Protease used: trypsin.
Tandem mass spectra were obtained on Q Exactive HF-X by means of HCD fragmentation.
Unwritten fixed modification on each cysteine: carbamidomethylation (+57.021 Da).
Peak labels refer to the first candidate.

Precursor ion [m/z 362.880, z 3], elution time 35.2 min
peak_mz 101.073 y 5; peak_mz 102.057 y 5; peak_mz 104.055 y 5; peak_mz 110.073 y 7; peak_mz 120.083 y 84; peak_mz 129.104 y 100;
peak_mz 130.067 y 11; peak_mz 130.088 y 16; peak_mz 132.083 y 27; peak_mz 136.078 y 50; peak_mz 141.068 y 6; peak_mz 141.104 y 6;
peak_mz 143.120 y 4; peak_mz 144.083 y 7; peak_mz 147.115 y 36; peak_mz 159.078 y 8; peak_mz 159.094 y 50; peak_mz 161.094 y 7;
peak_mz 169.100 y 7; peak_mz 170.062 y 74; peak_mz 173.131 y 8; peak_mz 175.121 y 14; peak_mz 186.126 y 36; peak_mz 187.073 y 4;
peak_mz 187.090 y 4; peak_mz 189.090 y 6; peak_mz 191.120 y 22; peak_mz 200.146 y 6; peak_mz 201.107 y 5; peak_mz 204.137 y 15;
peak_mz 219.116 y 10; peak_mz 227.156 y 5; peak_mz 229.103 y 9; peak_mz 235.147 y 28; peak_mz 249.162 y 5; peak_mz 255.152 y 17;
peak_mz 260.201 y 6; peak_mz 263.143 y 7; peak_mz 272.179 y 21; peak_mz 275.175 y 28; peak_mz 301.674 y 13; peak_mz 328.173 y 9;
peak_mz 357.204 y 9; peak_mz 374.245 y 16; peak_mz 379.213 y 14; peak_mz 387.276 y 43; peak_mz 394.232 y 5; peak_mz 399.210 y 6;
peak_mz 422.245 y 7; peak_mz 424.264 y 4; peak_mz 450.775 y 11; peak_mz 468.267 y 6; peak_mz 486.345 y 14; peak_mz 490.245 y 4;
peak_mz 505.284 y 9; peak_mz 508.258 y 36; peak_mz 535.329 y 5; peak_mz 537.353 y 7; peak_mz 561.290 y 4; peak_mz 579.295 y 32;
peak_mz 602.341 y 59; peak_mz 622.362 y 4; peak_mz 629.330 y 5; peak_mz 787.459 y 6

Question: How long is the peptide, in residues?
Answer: Its length is 10 residues.

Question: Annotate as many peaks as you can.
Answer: 147.115 = y1 +K; 204.137 = y2 +G; 275.175 = y3 +A; 374.245 = y4 +V; 505.284 = y5 +M; 602.341 = y6 +P; 301.674 = y6²⁺; 787.459 = y8 +GK; 394.232 = y8²⁺; 450.775 = y9²⁺ +I; 129.104 = y1-H2O; 130.088 = y1-NH3; 186.126 = y2-H2O; 468.267 = b4-NH3; 272.179 = a2; 357.204 = p-NH3³⁺; 328.173 = internal-PMV; 399.210 = internal-PMVA; 104.055 = Imm-M; 159.094 = Imm-W

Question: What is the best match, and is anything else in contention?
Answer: WIGKPMVAGK
Confidence: firm

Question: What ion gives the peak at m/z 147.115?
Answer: The m/z 147.115 peak is y1, meaning the last residue (K), charge 1+.

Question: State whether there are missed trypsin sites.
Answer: None were missed.